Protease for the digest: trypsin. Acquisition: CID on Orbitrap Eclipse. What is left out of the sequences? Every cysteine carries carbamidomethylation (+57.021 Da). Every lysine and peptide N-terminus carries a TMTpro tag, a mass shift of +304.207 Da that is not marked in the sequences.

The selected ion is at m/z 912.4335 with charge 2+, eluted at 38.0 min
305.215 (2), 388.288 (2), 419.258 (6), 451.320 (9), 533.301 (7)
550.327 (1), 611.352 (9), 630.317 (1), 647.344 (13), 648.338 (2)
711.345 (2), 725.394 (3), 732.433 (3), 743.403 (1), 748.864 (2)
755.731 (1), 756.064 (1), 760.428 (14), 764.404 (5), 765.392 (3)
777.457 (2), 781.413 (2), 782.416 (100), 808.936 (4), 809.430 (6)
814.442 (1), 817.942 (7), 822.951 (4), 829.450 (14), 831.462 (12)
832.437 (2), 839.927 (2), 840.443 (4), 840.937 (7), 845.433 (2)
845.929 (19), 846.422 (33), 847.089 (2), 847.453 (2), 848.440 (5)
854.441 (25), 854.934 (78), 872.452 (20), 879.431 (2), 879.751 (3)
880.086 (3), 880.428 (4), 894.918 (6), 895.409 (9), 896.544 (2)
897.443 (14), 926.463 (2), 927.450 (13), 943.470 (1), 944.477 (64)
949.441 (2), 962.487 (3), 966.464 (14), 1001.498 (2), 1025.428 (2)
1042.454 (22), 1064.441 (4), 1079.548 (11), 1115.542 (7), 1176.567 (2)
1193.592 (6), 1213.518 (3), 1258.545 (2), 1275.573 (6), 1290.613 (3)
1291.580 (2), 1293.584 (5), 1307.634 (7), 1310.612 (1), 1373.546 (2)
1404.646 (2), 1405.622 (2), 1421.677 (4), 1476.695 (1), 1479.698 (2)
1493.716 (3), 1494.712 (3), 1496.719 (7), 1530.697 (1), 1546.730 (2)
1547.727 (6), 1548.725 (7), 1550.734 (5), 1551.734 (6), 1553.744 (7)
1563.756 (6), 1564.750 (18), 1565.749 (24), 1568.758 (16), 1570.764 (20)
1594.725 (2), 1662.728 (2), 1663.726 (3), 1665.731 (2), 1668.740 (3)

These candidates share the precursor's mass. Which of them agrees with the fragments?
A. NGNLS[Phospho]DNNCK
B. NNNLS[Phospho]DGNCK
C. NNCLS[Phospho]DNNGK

It's B: NNNLS[Phospho]DGNCK.

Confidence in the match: firm, 99%
Ion assignments: y4 = 782.416 | b6-98 = 944.477 | b6 = 1042.454 | y5 = 897.443 | b5-98 = 829.450 | b4 = 760.428 | y6-98 = 966.464 | b3 = 647.344 | y7-98 = 1079.548 | y2 = 611.352 | y1 = 451.320 | y9-98 = 1307.634 | b8-98 = 1115.542 | b2 = 533.301 | b1 = 419.258 | y8-98 = 1193.592 | b9-98 = 1275.573 | y4-18 = 764.404 | y6 = 1064.441 | y3 = 725.394 | b8 = 1213.518 | y4-17 = 765.392 | a4 = 732.433 | cleaved tag = 305.215 | y9 = 1405.622 | b7-98 = 1001.498 | b6-17 = 1025.428 | y5-18 = 879.431 | y8 = 1291.580 | b9 = 1373.546 | b4-17 = 743.403 | b3-17 = 630.317